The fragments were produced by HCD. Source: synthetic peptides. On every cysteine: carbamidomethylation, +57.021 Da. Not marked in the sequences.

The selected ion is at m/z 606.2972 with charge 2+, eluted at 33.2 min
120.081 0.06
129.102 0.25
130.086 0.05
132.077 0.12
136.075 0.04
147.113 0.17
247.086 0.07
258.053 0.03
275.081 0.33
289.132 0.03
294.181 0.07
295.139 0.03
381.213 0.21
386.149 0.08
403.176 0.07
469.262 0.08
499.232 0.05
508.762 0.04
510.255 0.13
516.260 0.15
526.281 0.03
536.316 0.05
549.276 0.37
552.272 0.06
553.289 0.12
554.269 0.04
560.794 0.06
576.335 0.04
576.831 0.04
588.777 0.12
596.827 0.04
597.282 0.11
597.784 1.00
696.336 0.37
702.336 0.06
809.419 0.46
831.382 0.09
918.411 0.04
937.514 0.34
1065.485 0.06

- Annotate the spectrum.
  147.113 y1 +K, 294.181 y2 +F, 381.213 y3 +S, 510.255 y4 +E, 696.336 y5 +W, 809.419 y6 +L, 937.514 y7 +K, 469.262 y7^2+, 549.276 y8^2+ +C, 275.081 b2 +NC, 403.176 b3 +K, 516.260 b4 +L, 702.336 b5 +W, 831.382 b6 +E, 918.411 b7 +S, 1065.485 b8 +F, 129.102 y1-H2O, 130.086 y1-NH3, 258.053 b2-NH3, 386.149 b3-NH3, 499.232 b4-NH3, 247.086 a2, 597.784 parent-NH3^2+, 289.132 internal CK, 120.081 Imm-F

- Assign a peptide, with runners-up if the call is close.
  NCKLWESFK
Certainty: confident